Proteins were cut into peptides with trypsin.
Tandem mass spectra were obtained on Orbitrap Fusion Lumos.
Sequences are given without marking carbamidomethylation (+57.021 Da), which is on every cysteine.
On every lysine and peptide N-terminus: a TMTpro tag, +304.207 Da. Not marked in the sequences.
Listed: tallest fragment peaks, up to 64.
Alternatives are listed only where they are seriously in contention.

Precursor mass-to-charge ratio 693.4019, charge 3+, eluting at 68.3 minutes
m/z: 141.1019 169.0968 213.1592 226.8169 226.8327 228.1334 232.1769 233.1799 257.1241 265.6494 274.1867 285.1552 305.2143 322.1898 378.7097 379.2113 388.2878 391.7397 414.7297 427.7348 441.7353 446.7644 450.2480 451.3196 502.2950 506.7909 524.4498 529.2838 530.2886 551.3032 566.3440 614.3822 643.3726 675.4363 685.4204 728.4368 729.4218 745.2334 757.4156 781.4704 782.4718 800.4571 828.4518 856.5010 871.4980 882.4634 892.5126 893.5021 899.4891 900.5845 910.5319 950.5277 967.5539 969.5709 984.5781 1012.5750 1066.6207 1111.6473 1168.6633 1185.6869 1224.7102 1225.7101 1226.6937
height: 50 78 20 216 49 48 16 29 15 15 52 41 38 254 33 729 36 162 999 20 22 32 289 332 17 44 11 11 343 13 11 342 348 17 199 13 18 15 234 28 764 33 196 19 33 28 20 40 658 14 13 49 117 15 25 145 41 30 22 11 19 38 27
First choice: N(-nh3)GALNAAIVGQPAYK - 0.70
Observed mass: 2077.184 Da
Fragment annotation:
- 451.32: y(1)
- 614.38: y(2)
- 685.42: y(3)
- 782.47: y(4)
- 391.74: y(4)++
- 910.53: y(5)
- 967.55: y(6)
- 1066.62: y(7)
- 530.29: b(3)
- 643.37: b(4)
- 757.42: b(5)
- 828.45: b(6)
- 899.49: b(7)
- 1012.58: b(8)
- 1111.65: b(9)
- 1168.66: b(10)
- 893.50: y(5)-NH3
- 950.53: y(6)-NH3
- 882.46: b(7)-NH3
- 502.30: a(3)
- 729.42: a(5)
- 800.46: a(6)
- 871.50: a(7)
- 984.58: a(8)
- 141.10: internal PA-CO
- 169.10: internal PA
- 213.16: internal IV
- 228.13: internal LN
- 257.12: internal NAA
- 285.16: internal VGQ
- 305.21: tag ion